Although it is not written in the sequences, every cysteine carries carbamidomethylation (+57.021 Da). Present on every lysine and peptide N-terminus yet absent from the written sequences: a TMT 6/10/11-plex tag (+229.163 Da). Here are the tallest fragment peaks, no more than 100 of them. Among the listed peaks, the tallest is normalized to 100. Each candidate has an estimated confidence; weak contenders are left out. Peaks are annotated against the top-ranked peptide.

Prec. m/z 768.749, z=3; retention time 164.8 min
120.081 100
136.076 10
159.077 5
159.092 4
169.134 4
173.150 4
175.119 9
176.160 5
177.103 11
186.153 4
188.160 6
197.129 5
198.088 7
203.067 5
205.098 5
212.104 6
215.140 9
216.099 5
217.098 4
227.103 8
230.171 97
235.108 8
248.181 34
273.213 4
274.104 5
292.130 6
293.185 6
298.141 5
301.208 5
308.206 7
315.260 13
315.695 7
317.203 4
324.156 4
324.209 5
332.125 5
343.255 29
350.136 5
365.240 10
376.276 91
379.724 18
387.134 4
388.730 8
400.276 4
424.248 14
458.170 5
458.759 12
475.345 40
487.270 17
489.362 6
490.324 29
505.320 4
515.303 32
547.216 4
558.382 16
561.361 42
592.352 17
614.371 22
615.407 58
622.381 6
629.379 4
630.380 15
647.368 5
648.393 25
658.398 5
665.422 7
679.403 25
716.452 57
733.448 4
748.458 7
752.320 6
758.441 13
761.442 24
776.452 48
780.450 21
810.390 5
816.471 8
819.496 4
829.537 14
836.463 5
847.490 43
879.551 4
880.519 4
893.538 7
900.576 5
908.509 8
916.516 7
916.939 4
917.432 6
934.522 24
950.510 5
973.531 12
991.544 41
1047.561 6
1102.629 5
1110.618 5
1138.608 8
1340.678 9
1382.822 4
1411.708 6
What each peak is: 376.28 (y1 +K) | 475.35 (y2 +V) | 622.38 (y3 +M(ox)) | 679.40 (y4 +G) | 780.45 (y5 +T) | 893.54 (y6 +L) | 343.26 (b1 +I) | 490.32 (b2 +F) | 561.36 (b3 +A) | 648.39 (b4 +S) | 776.45 (b5 +Q) | 847.49 (b6 +A) | 934.52 (b7 +S) | 991.54 (b8 +G) | 1138.61 (b9 +F) | 1340.68 (b11 +SD) | 1411.71 (b12 +A) | 558.38 (y3-CH4SO) | 615.41 (y4-CH4SO) | 716.45 (y5-CH4SO) | 829.54 (y6-CH4SO) | 900.58 (y7-CH4SO) | 1102.63 (y9-CH4SO) | 630.38 (b4-H2O) | 758.44 (b5-H2O) | 916.52 (b7-H2O) | 973.53 (b8-H2O) | 315.26 (a1) | 748.46 (a5) | 819.50 (a6) | 1110.62 (a9) | 159.08 (internal AS) | 177.10 (internal GF-CO) | 197.13 (internal LT-H2O) | 198.09 (internal SQ-H2O) | 203.07 (internal SD) | 205.10 (internal GF) | 215.14 (internal LT) | 216.10 (internal SQ) | 217.10 (internal FS-H2O) | 235.11 (internal FS) | 274.10 (internal SDA) | 292.13 (internal SGF) | 332.13 (internal FSD-H2O) | 350.14 (internal FSD) | 120.08 (imm F) | 230.17 (whole tag)
Ranked matches:
1) IFASQASGFSDALTGM(ox)VK	99%
Molecular formula: C97[13C]8H168N22[15N]2O31S
Monoisotopic mass: 2303.2237 Da
Intensity explained: 70%
Bonds covered: 16 of 17
From protein: Collagen alpha-1(XIV) chain (COL14A1, Q05707)
Protein's organism: Homo sapiens
Neutral mass: 2303.225 Da
Residues whose order the peaks leave open: S10-D11

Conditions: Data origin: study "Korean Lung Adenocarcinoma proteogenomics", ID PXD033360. The biological material was derived from Homo sapiens. The digesting enzyme was trypsin. Acquired on Q Exactive with HCD.